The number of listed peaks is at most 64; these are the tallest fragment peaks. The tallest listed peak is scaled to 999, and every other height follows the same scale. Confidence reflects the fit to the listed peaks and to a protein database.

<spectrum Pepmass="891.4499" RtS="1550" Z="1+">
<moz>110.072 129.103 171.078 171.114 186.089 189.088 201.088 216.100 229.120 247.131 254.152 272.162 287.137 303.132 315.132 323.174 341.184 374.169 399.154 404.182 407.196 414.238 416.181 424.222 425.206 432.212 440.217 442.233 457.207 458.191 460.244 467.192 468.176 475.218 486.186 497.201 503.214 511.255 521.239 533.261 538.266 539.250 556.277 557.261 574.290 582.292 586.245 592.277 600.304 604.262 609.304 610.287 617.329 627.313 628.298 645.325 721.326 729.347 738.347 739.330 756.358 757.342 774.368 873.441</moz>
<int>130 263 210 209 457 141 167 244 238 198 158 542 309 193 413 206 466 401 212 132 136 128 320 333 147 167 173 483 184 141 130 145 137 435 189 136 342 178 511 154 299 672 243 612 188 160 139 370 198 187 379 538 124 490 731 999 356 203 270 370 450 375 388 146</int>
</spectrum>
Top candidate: GLTSTNAEV - 99%
Calculated mass: 890.4345 Da | Precursor error: +9.1 ppm | Explained intensity: 49% | Bonds covered: 7 of 8 | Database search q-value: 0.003 | Organism: Homo sapiens | Precursor neutral mass: 890.443 Da | Stretches of unproven order: G1-L2
Interpreted peaks: 171.114 -> b2, 229.120 -> y2-H2O, 247.131 -> y2, 272.162 -> b3, 287.137 -> internal TNA, 303.132 -> internal STN, 315.132 -> internal NAE, 341.184 -> b4-H2O, 374.169 -> internal STNA, 404.182 -> internal TSTN, 416.181 -> internal TNAE, 432.212 -> y4, 442.233 -> b5-H2O, 460.244 -> b5, 533.261 -> y5, 556.277 -> b6-H2O, 557.261 -> b6-NH3, 574.290 -> b6, 617.329 -> a7, 627.313 -> b7-H2O, 628.298 -> b7-NH3, 645.325 -> b7, 756.358 -> b8-H2O, 757.342 -> b8-NH3, 774.368 -> b8, 873.441 -> p-H2O

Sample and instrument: The specimen is from Homo sapiens. No enzymatic digestion preceded the measurement of these peptides. The mass spectrometer used was Q Exactive, with HCD as the fragmentation method.